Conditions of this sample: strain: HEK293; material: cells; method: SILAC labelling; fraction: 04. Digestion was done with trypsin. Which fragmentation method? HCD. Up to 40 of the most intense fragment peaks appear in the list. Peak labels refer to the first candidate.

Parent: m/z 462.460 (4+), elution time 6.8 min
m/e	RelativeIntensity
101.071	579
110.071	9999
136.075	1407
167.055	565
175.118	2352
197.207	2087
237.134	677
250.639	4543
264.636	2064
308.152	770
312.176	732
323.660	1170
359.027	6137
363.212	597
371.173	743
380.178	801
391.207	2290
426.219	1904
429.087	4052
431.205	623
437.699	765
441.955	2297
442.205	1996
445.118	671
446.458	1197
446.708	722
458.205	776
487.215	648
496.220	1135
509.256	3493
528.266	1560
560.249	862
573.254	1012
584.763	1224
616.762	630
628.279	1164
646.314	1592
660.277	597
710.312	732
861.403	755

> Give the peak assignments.
- y1, 175.118
- y2, 312.176
- y3, 426.219
- y4, 573.254
- y5, 710.312
- y10²⁺, 616.762
- y11²⁺, 660.277
- b3, 391.207
- b4, 528.266
- b4²⁺, 264.636
- b5²⁺, 308.152
- b7²⁺, 380.178
- y4-CH4SO, 509.256
- y5-CH4SO, 646.314
- y7-CH4SO, 861.403
- y10-CH4SO²⁺, 584.763
- y11-CH4SO²⁺, 628.279
- b7-H2O²⁺, 371.173
- b9-H2O²⁺, 496.220
- b10-H2O²⁺, 560.249
- a3, 363.212
- precursor-CH4SO⁴⁺, 446.458
- precursor-NH3⁴⁺, 458.205
- immonium Q, 101.071
- immonium H, 110.071
- immonium Y, 136.075
- precursor-CH4SO⁴⁺ 13C, 446.708

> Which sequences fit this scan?
RFSHSGSYSQHM[Oxidation]NHR [99%]